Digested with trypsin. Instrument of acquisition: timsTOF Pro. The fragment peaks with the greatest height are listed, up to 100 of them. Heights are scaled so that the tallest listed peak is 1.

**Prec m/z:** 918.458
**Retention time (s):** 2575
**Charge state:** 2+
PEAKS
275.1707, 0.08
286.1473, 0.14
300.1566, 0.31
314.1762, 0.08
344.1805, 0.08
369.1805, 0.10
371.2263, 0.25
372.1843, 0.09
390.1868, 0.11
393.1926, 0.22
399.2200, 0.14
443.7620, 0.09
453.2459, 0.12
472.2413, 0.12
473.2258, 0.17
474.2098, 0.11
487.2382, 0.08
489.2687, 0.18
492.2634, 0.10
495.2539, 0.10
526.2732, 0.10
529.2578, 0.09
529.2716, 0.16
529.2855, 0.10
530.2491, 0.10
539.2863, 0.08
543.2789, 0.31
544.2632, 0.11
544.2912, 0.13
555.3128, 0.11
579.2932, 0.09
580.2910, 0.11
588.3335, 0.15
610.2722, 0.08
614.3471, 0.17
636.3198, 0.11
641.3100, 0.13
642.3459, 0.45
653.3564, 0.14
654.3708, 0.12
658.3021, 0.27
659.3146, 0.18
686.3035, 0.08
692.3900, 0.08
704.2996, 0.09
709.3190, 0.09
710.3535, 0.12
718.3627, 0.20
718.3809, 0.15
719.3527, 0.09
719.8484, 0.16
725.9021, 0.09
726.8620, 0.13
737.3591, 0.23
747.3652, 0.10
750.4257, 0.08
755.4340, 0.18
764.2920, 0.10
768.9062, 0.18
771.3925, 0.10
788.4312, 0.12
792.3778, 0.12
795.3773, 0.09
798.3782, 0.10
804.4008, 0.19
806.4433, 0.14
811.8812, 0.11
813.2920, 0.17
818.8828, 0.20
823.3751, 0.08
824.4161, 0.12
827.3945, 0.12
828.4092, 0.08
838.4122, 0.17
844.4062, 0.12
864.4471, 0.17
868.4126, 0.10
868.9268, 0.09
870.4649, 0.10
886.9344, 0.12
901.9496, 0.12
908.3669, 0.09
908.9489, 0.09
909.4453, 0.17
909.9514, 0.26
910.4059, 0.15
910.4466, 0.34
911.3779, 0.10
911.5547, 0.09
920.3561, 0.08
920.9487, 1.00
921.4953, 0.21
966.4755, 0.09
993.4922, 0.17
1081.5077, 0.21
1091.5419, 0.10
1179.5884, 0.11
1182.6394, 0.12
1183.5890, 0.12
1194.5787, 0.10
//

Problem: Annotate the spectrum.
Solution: 300.1566 b3, 393.1926 y3, 399.2200 b4, 492.2634 y4, 543.2789 b6, 579.2932 y5, 636.3198 y6, 642.3459 b7, 710.3535 y14-H2O 2+, 719.3527 y14 2+, 737.3591 y7, 755.4340 b8, 804.4008 y16 2+, 838.4122 y8, 870.4649 b9, 909.4453 p-H2O 2+, 909.9514 p-NH3 2+, 910.4466 p-NH3 2+ 13C, 966.4755 y9, 1081.5077 y10, 1183.5890 b12-NH3, 1194.5787 y11

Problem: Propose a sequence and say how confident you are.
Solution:
#1 IDAVSGVIDQTTGSVSMR [99%]

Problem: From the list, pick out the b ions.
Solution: b3, b4, b6, b7, b8 and b9.